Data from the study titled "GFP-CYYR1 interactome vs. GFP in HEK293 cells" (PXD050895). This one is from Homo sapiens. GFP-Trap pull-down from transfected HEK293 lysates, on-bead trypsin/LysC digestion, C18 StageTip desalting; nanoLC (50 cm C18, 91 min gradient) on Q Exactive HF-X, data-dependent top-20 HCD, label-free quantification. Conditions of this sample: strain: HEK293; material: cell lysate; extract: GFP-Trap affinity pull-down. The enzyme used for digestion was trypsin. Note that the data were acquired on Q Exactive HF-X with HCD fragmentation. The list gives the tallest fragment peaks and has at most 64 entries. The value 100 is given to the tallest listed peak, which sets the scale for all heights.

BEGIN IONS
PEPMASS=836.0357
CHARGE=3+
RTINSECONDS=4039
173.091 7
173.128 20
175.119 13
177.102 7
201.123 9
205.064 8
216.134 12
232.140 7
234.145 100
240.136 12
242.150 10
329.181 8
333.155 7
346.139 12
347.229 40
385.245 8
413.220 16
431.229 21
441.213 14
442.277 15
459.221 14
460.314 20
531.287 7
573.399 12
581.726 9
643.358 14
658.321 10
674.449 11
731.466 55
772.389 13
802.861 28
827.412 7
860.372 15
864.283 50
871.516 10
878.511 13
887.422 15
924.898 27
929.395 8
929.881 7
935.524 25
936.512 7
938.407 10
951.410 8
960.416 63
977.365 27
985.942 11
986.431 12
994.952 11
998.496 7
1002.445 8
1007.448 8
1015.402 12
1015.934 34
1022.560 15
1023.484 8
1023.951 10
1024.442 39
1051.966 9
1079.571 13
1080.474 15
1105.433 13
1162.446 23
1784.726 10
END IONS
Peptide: (pyro)-QFSIQAEDERESTDDESNPLGR
Confidence: 99%
Alternatives: none in contention
Mods: cyclisation to pyroglutamate on the N-terminus; Elemental formula: C102H156N30O44; Theoretical neutral mass: 2505.0892 Da; Error: -1.6 ppm; Share of listed intensity explained: 34%; Bond coverage: 13 of 21
What each peak is: 175.119 is y(1) | 232.140 is y(2) | 442.277 is y(4) | 643.358 is y(6) | 772.389 is y(7) | 887.422 is y(8) | 1002.445 is y(9) | 802.861 is y(14)^2+ | 860.372 is y(15)^2+ | 924.898 is y(16)^2+ | 960.416 is y(17)^2+ | 1024.442 is y(18)^2+ | 346.139 is b(3) | 459.221 is b(4) | 658.321 is b(6) | 951.410 is y(17)-H2O^2+ | 1015.934 is y(18)-NH3^2+ | 441.213 is b(4)-H2O | 431.229 is a(4)
Probably co-isolated: KEAESCDCLQGFQLTHSLGGGTGSGM(ox)GTLLISK/4 at m/z 836.15, with 234.145 is y(2) | 329.181 is b(3) | 347.229 is y(3) | 460.314 is y(4) | 573.399 is y(5) | 674.449 is y(6) | 731.466 is y(7) | 935.524 is y(9) | 1022.560 is y(10) | 1079.571 is y(11)